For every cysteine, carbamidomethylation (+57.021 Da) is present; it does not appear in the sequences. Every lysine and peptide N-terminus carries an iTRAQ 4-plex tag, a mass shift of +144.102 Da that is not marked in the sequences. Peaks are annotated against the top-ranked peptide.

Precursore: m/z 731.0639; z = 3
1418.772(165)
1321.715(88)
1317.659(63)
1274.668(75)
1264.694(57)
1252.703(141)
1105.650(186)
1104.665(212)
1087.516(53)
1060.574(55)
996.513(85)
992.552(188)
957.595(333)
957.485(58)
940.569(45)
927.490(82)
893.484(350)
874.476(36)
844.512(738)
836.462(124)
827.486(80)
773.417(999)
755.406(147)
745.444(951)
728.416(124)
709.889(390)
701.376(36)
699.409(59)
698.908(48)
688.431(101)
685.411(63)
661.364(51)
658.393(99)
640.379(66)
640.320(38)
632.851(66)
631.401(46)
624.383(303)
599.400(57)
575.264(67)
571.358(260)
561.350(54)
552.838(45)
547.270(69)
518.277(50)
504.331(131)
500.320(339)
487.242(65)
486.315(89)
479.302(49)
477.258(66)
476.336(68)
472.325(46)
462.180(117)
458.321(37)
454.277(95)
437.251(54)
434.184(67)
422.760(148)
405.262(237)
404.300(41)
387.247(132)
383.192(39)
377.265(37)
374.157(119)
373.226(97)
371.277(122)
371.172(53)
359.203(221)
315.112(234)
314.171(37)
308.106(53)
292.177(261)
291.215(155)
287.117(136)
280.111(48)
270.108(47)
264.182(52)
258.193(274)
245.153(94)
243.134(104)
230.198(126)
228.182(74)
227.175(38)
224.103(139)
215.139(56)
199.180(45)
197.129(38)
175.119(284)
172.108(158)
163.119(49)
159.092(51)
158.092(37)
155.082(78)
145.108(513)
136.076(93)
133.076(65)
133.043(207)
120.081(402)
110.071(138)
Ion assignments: 175.119: y1; 359.203: y3; 631.401: y4; 745.444: y6; 373.226: y6²⁺; 844.512: y7; 422.760: y7²⁺; 957.595: y8; 479.302: y8²⁺; 1104.665: y9; 552.838: y9²⁺; 1264.694: y10; 632.851: y10²⁺; 1321.715: y11; 661.364: y11²⁺; 1418.772: y12; 709.889: y12²⁺; 258.193: b1; 371.277: b2; 500.320: b3; 571.358: b4; 658.393: b5; 773.417: b6; 927.490: b8; 1087.516: b9; 158.092: y1-NH3; 728.416: y6-NH3; 827.486: y7-NH3; 940.569: y8-NH3; 701.376: y12-NH3²⁺; 640.379: b5-H2O; 755.406: b6-H2O; 230.198: a1; 472.325: a3; 155.082: int PG; 215.139: int LE-CO; 243.134: int LE; 270.108: int DPG; 280.111: int CF-CO; 308.106: int CF; 314.171: int LEA; 315.112: int PGC; 387.247: int GGK; 462.180: int PGCF; 486.315: int VGGK; 575.264: int PGCFL; 120.081: imm F; 133.043: imm C(cam); 145.108: whole tag
Plausible peptides:
1. ILEASDPGCFLVGGKPSR [near certain, 99%]
Modifications: only the fixed ones
Explained intensity: 65%
Neutral mass: 2190.170 Da

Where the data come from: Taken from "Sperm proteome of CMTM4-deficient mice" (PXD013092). The specimen is from Mus musculus. Recorded for this sample: material: sperm; itraq mix: Cmtm4 knockout and wild type. Protease for the digest: trypsin. What were the spectra measured on? Q Exactive.